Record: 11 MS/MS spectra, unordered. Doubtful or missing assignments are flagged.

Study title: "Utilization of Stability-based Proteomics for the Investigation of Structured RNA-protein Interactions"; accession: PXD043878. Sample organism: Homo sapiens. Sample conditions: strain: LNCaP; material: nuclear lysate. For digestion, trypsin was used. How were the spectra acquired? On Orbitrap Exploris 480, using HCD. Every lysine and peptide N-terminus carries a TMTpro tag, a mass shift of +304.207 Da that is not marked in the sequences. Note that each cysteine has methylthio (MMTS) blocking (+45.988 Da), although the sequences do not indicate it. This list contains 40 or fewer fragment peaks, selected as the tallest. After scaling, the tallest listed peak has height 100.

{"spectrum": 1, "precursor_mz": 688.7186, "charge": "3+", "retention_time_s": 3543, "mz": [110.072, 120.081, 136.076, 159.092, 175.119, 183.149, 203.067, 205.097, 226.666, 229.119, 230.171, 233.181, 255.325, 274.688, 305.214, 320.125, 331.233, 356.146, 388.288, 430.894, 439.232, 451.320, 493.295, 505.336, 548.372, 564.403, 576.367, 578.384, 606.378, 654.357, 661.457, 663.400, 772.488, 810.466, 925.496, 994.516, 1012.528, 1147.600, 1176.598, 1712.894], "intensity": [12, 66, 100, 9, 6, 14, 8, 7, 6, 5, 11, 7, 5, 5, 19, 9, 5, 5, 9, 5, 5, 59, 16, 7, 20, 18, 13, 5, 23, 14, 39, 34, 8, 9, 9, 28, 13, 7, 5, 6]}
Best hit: STLGFDSYVEPLK (prob. 99%)
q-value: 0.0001
Observed mass: 2063.134 Da
Fragment assignments:
- immonium F, 120.081
- immonium Y, 136.076
- int DS, 203.067
- int GF, 205.097
- int VE, 229.119
- whole tag, 305.214
- int GFD, 320.125
- y3++, 331.233
- y1+, 451.320
- b2+, 493.295
- y2+, 564.403
- a3+, 578.384
- b3+, 606.378
- y3+, 661.457
- b4+, 663.400
- y4-H2O+, 772.488
- b5+, 810.466
- b6+, 925.496
- b7-H2O+, 994.516
- b7+, 1012.528

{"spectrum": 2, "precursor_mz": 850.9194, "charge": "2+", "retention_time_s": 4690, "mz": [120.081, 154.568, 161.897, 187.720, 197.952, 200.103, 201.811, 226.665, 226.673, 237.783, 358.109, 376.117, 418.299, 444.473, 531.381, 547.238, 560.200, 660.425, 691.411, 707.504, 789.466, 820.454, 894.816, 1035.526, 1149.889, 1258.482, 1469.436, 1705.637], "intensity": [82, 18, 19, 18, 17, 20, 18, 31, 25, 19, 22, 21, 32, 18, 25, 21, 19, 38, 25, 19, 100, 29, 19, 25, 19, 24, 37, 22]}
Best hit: LLEEMDQEFGVS (prob. 70%); another sequence or form (prob. 30%)
Observed mass: 1699.824 Da
Fragment assignments:
- immonium F, 120.081
- int EMD, 376.117
- b1+, 418.299
- b2+, 531.381
- b3+, 660.425
- b4+, 789.466
- b6+, 1035.526

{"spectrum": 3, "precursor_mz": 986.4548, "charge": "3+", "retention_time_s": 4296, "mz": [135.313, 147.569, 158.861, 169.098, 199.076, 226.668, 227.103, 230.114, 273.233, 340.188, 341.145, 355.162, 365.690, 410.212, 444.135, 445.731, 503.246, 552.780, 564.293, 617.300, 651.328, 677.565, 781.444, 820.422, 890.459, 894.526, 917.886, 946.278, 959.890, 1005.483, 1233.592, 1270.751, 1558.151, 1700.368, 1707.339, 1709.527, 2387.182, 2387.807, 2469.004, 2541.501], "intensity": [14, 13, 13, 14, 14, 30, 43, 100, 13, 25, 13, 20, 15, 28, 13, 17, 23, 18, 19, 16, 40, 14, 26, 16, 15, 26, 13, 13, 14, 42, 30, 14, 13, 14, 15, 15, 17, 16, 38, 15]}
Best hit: GSDSPAADVEIEYVTEEPEIYEPN (prob. 90%)
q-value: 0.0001
Observed mass: 2956.343 Da
Fragment assignments:
- y2+, 230.114
- int PEI, 340.188
- y3-H2O+, 341.145
- int PAAD, 355.162
- b3+, 564.293
- y5-H2O+, 617.300
- b4+, 651.328
- b7+, 890.459
- b8+, 1005.483
- b10+, 1233.592

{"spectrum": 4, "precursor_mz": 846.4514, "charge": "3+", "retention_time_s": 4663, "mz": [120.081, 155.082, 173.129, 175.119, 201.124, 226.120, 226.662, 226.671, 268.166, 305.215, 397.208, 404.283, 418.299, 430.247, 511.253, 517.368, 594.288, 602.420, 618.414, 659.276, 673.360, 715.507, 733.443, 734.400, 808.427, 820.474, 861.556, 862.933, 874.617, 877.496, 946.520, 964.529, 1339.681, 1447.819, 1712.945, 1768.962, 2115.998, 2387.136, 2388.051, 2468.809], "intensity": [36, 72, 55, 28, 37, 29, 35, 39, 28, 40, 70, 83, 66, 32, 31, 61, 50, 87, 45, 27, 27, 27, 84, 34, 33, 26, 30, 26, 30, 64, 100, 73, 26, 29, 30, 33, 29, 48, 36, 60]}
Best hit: VLTDSGSLDSTIPGIENTITVT (prob. 90%)
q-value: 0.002
Observed mass: 2536.332 Da
Fragment assignments:
- y2-H2O+, 201.124
- int IPG, 268.166
- whole tag, 305.215
- int PGIE, 397.208
- b1+, 404.283
- int PGIEN, 511.253
- b2+, 517.368
- b3+, 618.414
- b4+, 733.443
- b5+, 820.474
- b6+, 877.496
- b7-H2O+, 946.520
- b7+, 964.529

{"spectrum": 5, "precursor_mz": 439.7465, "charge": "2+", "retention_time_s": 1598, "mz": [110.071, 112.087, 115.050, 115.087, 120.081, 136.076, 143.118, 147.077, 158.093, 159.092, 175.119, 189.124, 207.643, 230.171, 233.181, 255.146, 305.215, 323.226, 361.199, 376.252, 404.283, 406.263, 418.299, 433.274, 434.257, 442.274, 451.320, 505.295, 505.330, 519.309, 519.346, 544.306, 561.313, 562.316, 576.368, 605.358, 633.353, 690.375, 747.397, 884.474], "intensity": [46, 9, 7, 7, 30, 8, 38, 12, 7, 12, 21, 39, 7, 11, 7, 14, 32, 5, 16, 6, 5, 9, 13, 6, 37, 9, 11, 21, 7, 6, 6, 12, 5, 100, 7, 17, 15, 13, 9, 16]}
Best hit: EAGAGGL (prob. 98%)
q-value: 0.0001
Observed mass: 877.478 Da
Fragment assignments:
- y2+, 189.124
- whole tag, 305.215
- a1+, 406.263
- b1+, 434.257
- b2+, 505.295
- b3-H2O+, 544.306
- b3+, 562.316
- a4+, 605.358
- b4+, 633.353
- b5+, 690.375
- b6+, 747.397

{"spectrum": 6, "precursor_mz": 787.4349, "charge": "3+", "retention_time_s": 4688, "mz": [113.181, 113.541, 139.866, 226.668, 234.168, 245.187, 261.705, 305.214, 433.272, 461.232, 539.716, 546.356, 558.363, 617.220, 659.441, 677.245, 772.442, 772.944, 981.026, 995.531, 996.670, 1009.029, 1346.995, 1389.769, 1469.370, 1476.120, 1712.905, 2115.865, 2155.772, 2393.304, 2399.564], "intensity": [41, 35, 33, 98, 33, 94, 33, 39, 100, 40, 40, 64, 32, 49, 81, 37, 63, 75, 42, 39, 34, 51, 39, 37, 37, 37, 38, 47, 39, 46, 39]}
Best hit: QLLLTADDRVNPCIGGVIL (prob. 90%)
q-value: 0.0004
Observed mass: 2359.283 Da
Fragment assignments:
- y2+, 245.187
- whole tag, 305.214
- b1+, 433.272
- b2+, 546.356
- b3+, 659.441
- b11++, 772.442
- b11++ iso1, 772.944
- b16++, 1009.029

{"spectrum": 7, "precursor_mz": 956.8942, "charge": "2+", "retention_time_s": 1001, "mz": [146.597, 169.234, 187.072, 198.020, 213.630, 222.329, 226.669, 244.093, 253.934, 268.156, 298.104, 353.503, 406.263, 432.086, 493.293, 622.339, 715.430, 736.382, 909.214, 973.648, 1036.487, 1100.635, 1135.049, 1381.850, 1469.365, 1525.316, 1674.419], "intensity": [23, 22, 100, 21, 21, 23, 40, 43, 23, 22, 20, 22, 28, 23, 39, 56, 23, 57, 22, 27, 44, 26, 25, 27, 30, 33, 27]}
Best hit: TSENQGDEGDAGEGEN (prob. 80%); another sequence or form (prob. 20%)
Observed mass: 1911.774 Da
Fragment assignments:
- y2-H2O+, 244.093
- b1+, 406.263
- b2+, 493.293
- b3+, 622.339
- b4+, 736.382
- b7+, 1036.487

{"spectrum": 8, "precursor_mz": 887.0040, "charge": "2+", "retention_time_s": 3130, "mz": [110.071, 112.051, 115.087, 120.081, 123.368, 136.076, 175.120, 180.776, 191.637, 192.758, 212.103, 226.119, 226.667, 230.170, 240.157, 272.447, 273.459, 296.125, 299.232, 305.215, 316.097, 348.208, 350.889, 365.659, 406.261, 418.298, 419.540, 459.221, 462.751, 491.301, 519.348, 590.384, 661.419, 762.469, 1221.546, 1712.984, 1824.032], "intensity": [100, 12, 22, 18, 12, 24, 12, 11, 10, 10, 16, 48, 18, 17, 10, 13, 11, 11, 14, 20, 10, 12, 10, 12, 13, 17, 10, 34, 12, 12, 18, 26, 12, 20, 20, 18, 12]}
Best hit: TIAATPIQTLPQSQ (prob. 85%); another sequence or form (prob. 15%)
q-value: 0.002
Observed mass: 1771.993 Da
Fragment assignments:
- whole tag, 305.215
- b1+, 406.261
- y4+, 459.221
- b2+, 519.348
- b3+, 590.384
- b4+, 661.419
- b5+, 762.469

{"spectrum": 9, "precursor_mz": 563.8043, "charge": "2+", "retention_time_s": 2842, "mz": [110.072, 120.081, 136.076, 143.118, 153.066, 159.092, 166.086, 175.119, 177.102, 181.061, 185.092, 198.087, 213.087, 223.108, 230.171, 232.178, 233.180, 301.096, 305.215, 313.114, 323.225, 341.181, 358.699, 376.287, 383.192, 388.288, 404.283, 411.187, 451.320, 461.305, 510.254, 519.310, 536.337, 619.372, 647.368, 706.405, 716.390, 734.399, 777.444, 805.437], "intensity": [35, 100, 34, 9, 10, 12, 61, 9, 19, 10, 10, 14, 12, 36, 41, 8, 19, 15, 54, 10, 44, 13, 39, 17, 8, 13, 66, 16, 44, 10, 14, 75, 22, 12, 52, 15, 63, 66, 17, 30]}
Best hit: VDQSAVGF (prob. 99%)
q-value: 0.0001
Observed mass: 1125.594 Da
Fragment assignments:
- immonium F, 120.081
- y1+, 166.086
- y2+, 223.108
- whole tag, 305.215
- a1+, 376.287
- b1+, 404.283
- b2+, 519.310
- a3+, 619.372
- b3+, 647.368
- a4+, 706.405
- b4-H2O+, 716.390
- b4+, 734.399
- a5+, 777.444
- b5+, 805.437

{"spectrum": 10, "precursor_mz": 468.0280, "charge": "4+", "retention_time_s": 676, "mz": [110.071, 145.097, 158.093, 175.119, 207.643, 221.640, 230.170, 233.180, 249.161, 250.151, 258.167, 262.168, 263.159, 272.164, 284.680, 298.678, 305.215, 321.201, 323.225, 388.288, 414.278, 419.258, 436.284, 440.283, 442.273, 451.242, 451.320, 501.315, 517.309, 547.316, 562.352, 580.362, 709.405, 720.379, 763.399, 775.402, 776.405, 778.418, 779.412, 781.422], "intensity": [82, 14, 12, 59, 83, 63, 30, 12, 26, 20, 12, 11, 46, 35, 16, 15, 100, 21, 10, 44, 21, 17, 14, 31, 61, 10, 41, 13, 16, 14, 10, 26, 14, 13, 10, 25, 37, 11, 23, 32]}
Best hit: HTANKEEK (prob. 99%)
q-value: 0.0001
Observed mass: 1868.083 Da
Fragment assignments:
- immonium H, 110.071
- b1++, 221.640
- b2-H2O++, 263.159
- b2++, 272.164
- b3-H2O++, 298.678
- whole tag, 305.215
- a1+, 414.278
- y5+++, 419.258
- b1+, 442.273
- y1+, 451.320
- y2-H2O+, 562.352
- y2+, 580.362
- y3+, 709.405

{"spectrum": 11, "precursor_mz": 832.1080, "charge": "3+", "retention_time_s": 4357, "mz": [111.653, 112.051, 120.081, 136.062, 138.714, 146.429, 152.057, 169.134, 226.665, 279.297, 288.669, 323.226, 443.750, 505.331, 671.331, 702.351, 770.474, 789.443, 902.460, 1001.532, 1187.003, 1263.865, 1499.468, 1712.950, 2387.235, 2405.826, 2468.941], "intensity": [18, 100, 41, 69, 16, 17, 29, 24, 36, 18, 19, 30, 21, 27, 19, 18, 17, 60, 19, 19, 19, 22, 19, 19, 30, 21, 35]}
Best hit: SSPVNPVVFFDVSIGGQEVGR (prob. 60%); another sequence or form (prob. 40%)
Observed mass: 2493.302 Da
Fragment assignments:
- immonium F, 120.081
- y7+, 702.351
- b5+, 789.443
- y9+, 902.460
- y10+, 1001.532